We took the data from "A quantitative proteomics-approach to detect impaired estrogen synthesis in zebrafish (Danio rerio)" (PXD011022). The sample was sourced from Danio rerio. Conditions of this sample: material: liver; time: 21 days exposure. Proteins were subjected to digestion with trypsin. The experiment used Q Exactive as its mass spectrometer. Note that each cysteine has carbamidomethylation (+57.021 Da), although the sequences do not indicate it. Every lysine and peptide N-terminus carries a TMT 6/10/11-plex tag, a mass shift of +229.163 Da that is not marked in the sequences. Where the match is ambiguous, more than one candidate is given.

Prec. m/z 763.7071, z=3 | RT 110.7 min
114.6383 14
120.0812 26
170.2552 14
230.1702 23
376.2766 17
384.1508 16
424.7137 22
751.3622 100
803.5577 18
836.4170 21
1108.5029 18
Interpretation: FMQDPMEVFVDDETK
Match probability: 90%
Close rivals: none in contention
Mods: only the fixed ones
Formula: C96[13C]8H159N19[15N]2O32S2
Precursor error: -5.1 ppm
Intensity explained: 71%
Bond coverage: 4 of 14
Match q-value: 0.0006
Annotation:
m/z 376.2766: y1
m/z 836.4170: y5
m/z 751.3622: b4
m/z 1108.5029: b7
m/z 120.0812: imm. F
m/z 230.1702: whole tag